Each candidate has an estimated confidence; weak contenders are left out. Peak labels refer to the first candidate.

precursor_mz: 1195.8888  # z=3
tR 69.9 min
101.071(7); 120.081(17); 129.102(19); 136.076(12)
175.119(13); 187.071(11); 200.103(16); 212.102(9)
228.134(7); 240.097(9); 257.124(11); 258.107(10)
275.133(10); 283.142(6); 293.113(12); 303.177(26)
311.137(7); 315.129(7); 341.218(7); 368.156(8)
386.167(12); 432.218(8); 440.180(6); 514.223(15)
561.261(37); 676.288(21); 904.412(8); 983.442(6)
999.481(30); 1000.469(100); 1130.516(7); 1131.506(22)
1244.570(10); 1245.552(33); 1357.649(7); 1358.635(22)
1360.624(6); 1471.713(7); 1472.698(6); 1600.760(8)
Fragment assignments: 175.119 y1 +R | 303.177 y2 +Q | 432.218 y3 +E | 561.261 y4 +E | 676.288 y5 +N(+0.98) | 1000.469 y8 +PNL | 1131.506 y9 +M | 1245.552 y10 +N | 1358.635 y11 +L | 1471.713 y12 +I | 1600.760 y13 +E | 187.071 b2 +AD | 258.107 b3 +A | 386.167 b4 +Q | 514.223 b5 +Q | 904.412 b8 +N(+0.98)KF | 983.442 y8-NH3 | 240.097 b3-H2O | 368.156 b4-H2O | 200.103 int(AQ) | 212.102 int(PN) | 228.134 int(LN) | 257.124 int(QQ) | 283.142 int(FY-CO) | 293.113 int(YE) | 311.137 int(FY) | 315.129 int(DAQ) | 341.218 int(ILN) | 440.180 int(FYE) | 101.071 imm Q | 120.081 imm F | 136.076 imm Y
Sequence: ADAQQN(+0.98)KFNKDQQSAFYEILNMPNLN(+0.98)EEQR (0.55); else ADAQQNKFNKDQQSAFYEILNMPNLN(+0.98)EEQR picked at isotope +1 (0.10); else ADAQQNKFN(+0.98)KDQQSAFYEILNMPNLN(+0.98)EEQR (0.10); else none of these (0.25)
Precursor neutral mass: 3584.645 Da

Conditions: This sample is of Mus musculus origin. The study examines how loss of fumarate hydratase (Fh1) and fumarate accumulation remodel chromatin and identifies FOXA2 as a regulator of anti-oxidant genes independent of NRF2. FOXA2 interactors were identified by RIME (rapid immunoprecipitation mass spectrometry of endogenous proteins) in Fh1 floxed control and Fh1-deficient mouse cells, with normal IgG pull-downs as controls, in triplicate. Recorded for this sample: strain: Fh1fl/fl cell line; material: cells; genotype: wild type (Fh1 floxed); time: 48 hours culture; extract: RIME immunoprecipitation, on-bead tryptic digest. Proteins were digested with trypsin. The instrument was Q Exactive HF, and the fragmentation method was HCD.